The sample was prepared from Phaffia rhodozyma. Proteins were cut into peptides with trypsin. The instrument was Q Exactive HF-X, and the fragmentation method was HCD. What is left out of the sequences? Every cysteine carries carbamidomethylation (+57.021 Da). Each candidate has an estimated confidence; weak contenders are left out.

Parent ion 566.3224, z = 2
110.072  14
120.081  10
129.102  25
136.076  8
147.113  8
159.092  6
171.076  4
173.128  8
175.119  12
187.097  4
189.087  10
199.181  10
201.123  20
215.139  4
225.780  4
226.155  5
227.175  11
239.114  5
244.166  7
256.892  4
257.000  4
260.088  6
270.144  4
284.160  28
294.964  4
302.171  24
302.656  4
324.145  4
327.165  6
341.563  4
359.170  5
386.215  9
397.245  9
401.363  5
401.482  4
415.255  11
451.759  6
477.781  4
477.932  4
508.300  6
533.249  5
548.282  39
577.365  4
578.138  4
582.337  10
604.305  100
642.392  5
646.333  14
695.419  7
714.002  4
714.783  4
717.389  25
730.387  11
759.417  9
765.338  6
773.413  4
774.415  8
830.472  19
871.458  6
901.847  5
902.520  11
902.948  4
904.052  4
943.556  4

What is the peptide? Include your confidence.
TSILLPASSSR (prob. 0.99)

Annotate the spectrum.
175.119: y1+, 604.305: y6+, 302.656: y6++, 717.389: y7+, 830.472: y8+, 943.556: y9+, 189.087: b2+, 302.171: b3+, 415.255: b4+, 171.076: b2-H2O+, 284.160: b3-H2O+, 397.245: b4-H2O+

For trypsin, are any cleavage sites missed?
Zero missed sites.

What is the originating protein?
Condensin complex subunit 2 (A0A0F7SK16), residues 597 to 607.